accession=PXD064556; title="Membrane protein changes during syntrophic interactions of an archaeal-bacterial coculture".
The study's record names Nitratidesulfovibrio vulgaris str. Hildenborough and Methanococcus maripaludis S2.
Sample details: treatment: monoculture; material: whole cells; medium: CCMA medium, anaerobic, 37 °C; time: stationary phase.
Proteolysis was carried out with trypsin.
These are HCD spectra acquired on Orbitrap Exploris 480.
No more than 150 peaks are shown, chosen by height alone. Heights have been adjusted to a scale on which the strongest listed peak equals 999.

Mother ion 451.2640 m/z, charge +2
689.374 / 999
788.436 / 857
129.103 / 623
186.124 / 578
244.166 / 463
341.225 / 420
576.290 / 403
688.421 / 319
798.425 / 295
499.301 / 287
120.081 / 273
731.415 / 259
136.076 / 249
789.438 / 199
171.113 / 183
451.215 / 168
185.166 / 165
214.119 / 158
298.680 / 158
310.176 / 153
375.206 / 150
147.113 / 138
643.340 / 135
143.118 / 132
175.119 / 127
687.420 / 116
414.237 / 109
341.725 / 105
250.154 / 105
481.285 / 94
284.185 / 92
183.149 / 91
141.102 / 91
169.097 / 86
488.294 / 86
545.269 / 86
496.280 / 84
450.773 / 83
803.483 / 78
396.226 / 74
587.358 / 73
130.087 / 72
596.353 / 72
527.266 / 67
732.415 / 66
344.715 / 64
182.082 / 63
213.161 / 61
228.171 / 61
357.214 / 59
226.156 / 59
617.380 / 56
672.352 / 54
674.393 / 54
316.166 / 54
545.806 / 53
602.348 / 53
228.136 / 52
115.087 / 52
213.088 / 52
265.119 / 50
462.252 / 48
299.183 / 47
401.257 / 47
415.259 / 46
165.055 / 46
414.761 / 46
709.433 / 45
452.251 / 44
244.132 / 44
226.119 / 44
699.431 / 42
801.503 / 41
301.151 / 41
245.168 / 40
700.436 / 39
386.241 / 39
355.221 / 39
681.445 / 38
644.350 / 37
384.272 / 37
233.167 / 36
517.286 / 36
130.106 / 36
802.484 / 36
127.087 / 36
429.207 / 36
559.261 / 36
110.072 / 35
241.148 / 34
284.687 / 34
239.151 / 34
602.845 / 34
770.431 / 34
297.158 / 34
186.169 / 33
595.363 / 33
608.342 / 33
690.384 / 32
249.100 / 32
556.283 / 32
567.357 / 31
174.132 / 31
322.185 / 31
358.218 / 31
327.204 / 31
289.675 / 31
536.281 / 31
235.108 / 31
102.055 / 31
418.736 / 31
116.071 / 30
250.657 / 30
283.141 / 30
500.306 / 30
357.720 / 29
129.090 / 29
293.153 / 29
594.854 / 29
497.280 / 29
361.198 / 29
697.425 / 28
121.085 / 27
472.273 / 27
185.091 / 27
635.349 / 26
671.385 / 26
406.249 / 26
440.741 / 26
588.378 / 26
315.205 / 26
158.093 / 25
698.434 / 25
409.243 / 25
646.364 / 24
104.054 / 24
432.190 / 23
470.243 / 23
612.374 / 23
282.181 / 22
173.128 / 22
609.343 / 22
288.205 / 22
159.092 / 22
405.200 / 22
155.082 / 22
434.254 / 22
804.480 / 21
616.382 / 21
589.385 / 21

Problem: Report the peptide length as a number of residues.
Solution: It contains 9 residues.

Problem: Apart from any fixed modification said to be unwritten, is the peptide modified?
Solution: Negative.

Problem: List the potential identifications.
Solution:
1) LGGSVLMPK (99%)

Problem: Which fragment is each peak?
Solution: 104.054 -> imm(M), 129.103 -> y1-H2O, 130.087 -> y1-NH3, 130.106 -> y1-H2O M+1, 143.118 -> a2, 147.113 -> y1, 171.113 -> b2, 226.119 -> GSV-H2O internal, 226.156 -> y2-H2O, 228.136 -> b3, 244.132 -> GSV internal, 244.166 -> y2, 245.168 -> y2 M+1, 297.158 -> b4-H2O, 301.151 -> GGSV internal, 357.214 -> GSVL internal, 358.218 -> GSVL internal M+1, 375.206 -> y3, 386.241 -> a5, 396.226 -> b5-H2O, 414.237 -> b5, 488.294 -> y4, 587.358 -> y5, 674.393 -> y6, 731.415 -> y7, 732.415 -> y7 M+1, 770.431 -> y8-H2O, 788.436 -> y8, 789.438 -> y8 M+1

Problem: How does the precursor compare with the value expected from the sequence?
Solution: From the calculated m/z, 451.2624, an error of +3.5 ppm follows.

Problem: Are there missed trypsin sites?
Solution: No, none.

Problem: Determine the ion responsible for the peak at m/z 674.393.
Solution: m/z 674.393 is labelled y6, which refers to the last 6 residues (SVLMPK), charge 1+.

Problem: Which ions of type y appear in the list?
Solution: y1, y2, y3, y4, y5, y6, y7 and y8.